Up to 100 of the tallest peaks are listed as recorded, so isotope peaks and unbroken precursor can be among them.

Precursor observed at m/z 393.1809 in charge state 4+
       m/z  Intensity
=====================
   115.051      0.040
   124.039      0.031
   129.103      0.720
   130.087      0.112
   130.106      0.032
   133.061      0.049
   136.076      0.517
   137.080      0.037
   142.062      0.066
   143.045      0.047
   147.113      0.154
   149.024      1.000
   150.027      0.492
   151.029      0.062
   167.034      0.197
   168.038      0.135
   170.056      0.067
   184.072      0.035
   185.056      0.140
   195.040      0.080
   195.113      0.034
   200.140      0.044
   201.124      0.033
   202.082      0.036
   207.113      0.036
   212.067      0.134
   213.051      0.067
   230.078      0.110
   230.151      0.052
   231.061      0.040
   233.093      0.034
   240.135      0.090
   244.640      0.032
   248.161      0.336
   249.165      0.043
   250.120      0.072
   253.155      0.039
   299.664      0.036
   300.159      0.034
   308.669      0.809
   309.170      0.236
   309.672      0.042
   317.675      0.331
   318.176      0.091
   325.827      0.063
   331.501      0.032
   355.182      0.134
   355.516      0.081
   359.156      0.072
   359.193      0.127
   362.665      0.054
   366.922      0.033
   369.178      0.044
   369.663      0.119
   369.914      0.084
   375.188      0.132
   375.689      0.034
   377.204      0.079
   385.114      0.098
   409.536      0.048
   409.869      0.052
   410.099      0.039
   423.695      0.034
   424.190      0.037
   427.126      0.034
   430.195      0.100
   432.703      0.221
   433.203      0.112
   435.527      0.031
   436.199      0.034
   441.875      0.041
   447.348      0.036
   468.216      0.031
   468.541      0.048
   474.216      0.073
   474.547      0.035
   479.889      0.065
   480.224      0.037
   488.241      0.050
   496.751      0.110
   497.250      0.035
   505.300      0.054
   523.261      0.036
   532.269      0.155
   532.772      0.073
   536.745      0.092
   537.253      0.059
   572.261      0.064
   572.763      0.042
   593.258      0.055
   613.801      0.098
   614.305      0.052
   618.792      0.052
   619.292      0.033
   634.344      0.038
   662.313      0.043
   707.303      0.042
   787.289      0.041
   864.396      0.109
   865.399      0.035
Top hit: DNNYAKDDEKETK (prob. 99%)
Modifications: none
Precursor mass error: -0.6 ppm
Explained intensity: 59%
Cleavages seen: 11 of 12
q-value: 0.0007
Annotated peaks: {"147.11": "y1", "248.16": "y2", "377.20": "y3", "505.30": "y4", "253.16": "y4++", "634.34": "y5", "317.68": "y5++", "375.19": "y6++", "864.40": "y7", "432.70": "y7++", "496.75": "y8++", "331.50": "y8+++", "532.27": "y9++", "355.18": "y9+++", "613.80": "y10++", "409.54": "y10+++", "230.08": "b2", "129.10": "y1-H2O", "130.09": "y1-NH3", "230.15": "y2-H2O", "359.19": "y3-H2O", "244.64": "y4-NH3++", "308.67": "y5-H2O++", "423.70": "y7-H2O++", "424.19": "y7-NH3++", "488.24": "y8-NH3++", "523.26": "y9-H2O++", "662.31": "y11-NH3++", "212.07": "b2-H2O", "213.05": "b2-NH3", "202.08": "a2", "200.14": "int AK", "231.06": "int DD", "359.16": "int KDD", "430.20": "int AKDD", "136.08": "Y immonium", "130.11": "y1-H2O isotope", "137.08": "Y immonium isotope", "249.17": "y2 isotope", "309.17": "y5-H2O++ isotope", "309.67": "y5-H2O++ 2nd isotope", "318.18": "y5++ isotope", "355.52": "y9+++ isotope", "375.69": "y6++ isotope", "409.87": "y10+++ isotope", "433.20": "y7++ isotope", "497.25": "y8++ isotope", "532.77": "y9++ isotope", "614.31": "y10++ isotope", "865.40": "y7 isotope"}

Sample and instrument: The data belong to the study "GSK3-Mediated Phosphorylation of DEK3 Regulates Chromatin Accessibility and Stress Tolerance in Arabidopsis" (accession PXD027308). Sample: Arabidopsis thaliana. Sample details: material: seedling nuclei; time: 10 days old; genotype: DEK3 T313A-GFP (phospho-null); treatment: GFP immunoprecipitation; extract: anti-GFP pull-down of cross-linked nuclear extract. Proteolytic enzyme: trypsin. The measurements used Q Exactive as the mass spectrometer and HCD for fragmentation.